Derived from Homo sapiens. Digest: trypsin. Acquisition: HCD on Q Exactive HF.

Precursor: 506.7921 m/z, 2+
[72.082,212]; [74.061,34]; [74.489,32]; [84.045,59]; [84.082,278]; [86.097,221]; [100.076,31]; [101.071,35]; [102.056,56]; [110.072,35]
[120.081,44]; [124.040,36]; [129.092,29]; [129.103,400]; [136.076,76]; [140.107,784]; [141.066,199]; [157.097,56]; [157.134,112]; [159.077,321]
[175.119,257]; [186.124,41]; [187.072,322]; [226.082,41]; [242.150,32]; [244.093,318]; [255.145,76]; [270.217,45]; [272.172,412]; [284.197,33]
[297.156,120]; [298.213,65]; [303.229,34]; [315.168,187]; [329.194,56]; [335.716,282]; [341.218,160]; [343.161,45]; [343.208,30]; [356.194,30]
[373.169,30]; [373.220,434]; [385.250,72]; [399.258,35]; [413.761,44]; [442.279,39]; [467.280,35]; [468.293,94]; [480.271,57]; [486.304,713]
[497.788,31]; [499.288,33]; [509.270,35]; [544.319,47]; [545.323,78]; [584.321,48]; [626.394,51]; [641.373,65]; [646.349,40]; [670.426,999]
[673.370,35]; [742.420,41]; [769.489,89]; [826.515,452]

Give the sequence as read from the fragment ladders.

The uncharged mass of the precursor at m/z 506.7921 (2+) is 1011.570 Da.

y series, C-terminal end first, starting from the mass of water plus a proton (19.018):
y1 175.119: +156.101 = R
y2 272.172: +97.053 = P
y3 373.220: +101.048 = T
y4 486.304: +113.084 = L/I
y(n) 670.426: +184.122 = a gap (could be A + L/I, in either order)
y(n) 769.489: +99.063 = V
y(n) 826.515: +57.026 = G
The last y ion falls 186.06 short of MH+, which corresponds to a gap (could be W, or A + D, or E + G, in either order)

b series (read from the N-terminus; start 1.007, a proton):
b(n) 187.072: +186.065 = a gap (could be W, or A + D, or E + G, in either order)
b(n) 244.093: +57.021 = G
b(n) 343.161: +99.068 = V

So far the sequence reads <gap 186.065>GV<gap 184.122>LTPR, with masses in place of the unread parts. I and L are not distinguished.

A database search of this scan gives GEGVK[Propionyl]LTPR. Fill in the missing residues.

GE weighs 186.064, for the gap of 186.065.
K[Propionyl] weighs 184.121, for the gap of 184.122.
The peptide's calculated mass is 1011.571 Da.

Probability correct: 90%
Peak labels:
72.082  immonium V
74.061  immonium T
84.045  immonium E-H2O
86.097  immonium L/I
102.056  immonium E
129.103  int GV-CO
157.097  int GV
159.077  a2
175.119  y1
187.072  b2
226.082  b3-H2O
244.093  b3
255.145  y2-NH3
270.217  int K[Propionyl]L-CO
272.172  y2
284.197  int VK[Propionyl]
298.213  int K[Propionyl]L
315.168  a4
335.716  y5(2+)
341.218  int GVK[Propionyl]
343.161  b4
356.194  y3-NH3
373.220  y3
385.250  y6(2+)
399.258  int K[Propionyl]LT
413.761  y7(2+)
468.293  y4-H2O
486.304  y4
497.788  p-H2O(2+)
509.270  b5-H2O
670.426  y5
769.489  y6
826.515  y7